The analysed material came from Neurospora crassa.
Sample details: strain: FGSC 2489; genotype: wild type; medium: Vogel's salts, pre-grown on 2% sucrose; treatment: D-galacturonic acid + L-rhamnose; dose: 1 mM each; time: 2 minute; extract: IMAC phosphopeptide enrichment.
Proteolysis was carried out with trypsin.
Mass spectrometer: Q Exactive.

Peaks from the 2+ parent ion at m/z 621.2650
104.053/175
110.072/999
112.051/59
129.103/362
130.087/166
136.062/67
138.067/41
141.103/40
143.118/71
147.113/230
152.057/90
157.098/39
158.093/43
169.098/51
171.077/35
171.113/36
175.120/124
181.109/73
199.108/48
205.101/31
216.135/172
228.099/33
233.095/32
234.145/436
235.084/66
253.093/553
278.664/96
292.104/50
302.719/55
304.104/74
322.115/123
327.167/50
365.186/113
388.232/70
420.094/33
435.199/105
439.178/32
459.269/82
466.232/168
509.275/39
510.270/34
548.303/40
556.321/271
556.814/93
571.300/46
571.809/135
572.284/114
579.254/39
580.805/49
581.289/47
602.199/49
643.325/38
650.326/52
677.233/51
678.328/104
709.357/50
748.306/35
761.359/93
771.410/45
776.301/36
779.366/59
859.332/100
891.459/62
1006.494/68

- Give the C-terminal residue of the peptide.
  Lysine, K.

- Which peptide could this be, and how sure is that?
  HDS[+79.9663]LSGVTMSK
Probability: 99%

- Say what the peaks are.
  104.053 imm(M); 110.072 imm(H); 129.103 y1-H2O; 130.087 y1-NH3; 147.113 y1; 157.098 internal GV; 205.101 internal TM-CO; 216.135 y2-H2O; 233.095 internal TM; 234.145 y2; 235.084 b2-H2O; 253.093 b2; 322.115 b3-H3PO4; 365.186 y3; 420.094 b3; 435.199 b4-H3PO4; 439.178 b8 2+; 466.232 y4; 572.284 precursor-H3PO4 2+; 579.254 b6-H3PO4; 602.199 b5-H2O; 677.233 b6; 678.328 b7-H3PO4; 709.357 y7; 748.306 a7; 776.301 b7; 779.366 b8-H3PO4; 859.332 b8-H2O; 891.459 y9-H3PO4; 1006.494 y10-H3PO4